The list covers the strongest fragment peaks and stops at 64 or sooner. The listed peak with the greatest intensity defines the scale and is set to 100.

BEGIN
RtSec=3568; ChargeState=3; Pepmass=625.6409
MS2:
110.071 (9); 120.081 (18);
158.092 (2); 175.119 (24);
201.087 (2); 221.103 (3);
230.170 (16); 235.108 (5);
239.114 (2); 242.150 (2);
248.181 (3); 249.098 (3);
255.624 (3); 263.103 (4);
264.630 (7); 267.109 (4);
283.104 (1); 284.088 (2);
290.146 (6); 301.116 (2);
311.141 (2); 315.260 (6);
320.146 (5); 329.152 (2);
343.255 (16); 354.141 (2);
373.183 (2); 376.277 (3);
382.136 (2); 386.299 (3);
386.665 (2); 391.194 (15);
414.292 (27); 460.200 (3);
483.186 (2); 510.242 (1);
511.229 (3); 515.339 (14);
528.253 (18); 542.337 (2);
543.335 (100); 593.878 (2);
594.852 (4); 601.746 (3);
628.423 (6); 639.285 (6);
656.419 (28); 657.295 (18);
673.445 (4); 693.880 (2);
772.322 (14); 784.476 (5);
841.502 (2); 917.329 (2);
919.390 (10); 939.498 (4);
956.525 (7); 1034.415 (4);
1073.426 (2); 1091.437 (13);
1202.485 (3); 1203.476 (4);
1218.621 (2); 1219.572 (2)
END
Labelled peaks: y1 +R (175.119), y2 +D (290.146), y3 +T (391.194), y4 +H (528.253), y4²⁺ (264.630), y5 +E (657.295), y5²⁺ (329.152), y6 +D (772.322), y6²⁺ (386.665), y7 +F (919.390), y7²⁺ (460.200), y8 +D (1034.415), y9 +G (1091.437), b1 +[TMT6plex]-L (343.255), b2 +A (414.292), b3 +E (543.335), b4 +L (656.419), b5 +Q (784.476), b6 +G (841.502), b7 +D (956.525), b9 +FD (1218.621), y1-NH3 (158.092), y3-H2O (373.183), y4-H2O (510.242), y4-NH3 (511.229), y4-H2O²⁺ (255.624), y5-H2O (639.285), y5-H2O²⁺ (320.146), y9-H2O (1073.426), y10-NH3²⁺ (601.746), b7-NH3 (939.498), a1 (315.260), a2 (386.299), a3 (515.339), a4 (628.423), AE internal (201.087), HT-H2O internal (221.103), DF-CO internal (235.108), HT internal (239.114), LQ internal (242.150), EH-H2O internal (249.098), DF internal (263.103), EH internal (267.109), QGD internal (301.116), HTD internal (354.141), DEH internal (382.136), DEHT internal (483.186), H immonium (110.071), F immonium (120.081), tag ion (230.170)
Assignment: [TMT6plex]-LAELQGDFDEHTDR (0.99)
Mods: a TMT 6/10/11-plex tag on the N-terminus
Chemical formula: C77[13C]4H124N21[15N]O29
Theoretical neutral mass: 1873.9009 Da
Error: -0.0 ppm
Explained intensity: 93%
Bond coverage: 13 of 13
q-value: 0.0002
Protein's organism: Mus musculus
Neutral mass: 1873.901 Da

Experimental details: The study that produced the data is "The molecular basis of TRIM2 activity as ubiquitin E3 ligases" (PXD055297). The study covers Homo sapiens and Mus musculus. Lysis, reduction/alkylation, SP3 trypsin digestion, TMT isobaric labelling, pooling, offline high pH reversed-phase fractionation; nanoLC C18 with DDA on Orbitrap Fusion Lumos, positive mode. Sample conditions: method: TMT isobaric labelling, high pH reversed-phase fractionation, nanoLC-MS/MS DDA; fraction: fraction 7. Proteolytic enzyme: trypsin. Fragmentation by HCD.